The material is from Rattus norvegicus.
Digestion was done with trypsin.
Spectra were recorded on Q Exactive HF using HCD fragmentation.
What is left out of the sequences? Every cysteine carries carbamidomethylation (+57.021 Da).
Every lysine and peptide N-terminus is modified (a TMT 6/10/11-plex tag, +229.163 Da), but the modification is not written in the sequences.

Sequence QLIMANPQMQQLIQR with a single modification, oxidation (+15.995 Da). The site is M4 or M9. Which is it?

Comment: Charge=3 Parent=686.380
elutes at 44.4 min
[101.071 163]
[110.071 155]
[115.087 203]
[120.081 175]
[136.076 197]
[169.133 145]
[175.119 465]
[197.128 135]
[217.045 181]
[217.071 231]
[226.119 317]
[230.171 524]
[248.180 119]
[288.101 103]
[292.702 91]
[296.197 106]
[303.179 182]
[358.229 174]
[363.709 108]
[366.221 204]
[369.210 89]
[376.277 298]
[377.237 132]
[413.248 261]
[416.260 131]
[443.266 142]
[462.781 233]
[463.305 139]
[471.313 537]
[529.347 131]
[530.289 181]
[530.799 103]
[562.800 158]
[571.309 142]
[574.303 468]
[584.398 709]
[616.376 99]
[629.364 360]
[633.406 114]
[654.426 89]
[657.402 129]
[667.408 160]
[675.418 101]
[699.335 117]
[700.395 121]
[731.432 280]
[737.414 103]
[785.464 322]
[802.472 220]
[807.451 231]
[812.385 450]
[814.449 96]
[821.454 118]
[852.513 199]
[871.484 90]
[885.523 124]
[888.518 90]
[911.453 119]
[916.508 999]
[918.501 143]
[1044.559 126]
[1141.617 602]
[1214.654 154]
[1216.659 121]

Ion evidence (b4 at 731.432, b6 at 916.508 and b8 at 1141.617) fits M4, not M9. QLIM(ox)ANPQMQQLIQR, modified at M4.

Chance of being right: 99%
Fragment annotation: [(175.12, "y1"), (303.18, "y2"), (416.26, "y3"), (529.35, "y4"), (657.40, "y5"), (785.46, "y6"), (1044.56, "y8"), (571.31, "y9++"), (358.23, "b1"), (471.31, "b2"), (584.40, "b3"), (731.43, "b4"), (802.47, "b5"), (916.51, "b6"), (1141.62, "b8"), (562.80, "y9-NH3++"), (852.51, "b6-CH4SO"), (888.52, "a6"), (101.07, "Imm-Q"), (230.17, "cleaved tag")]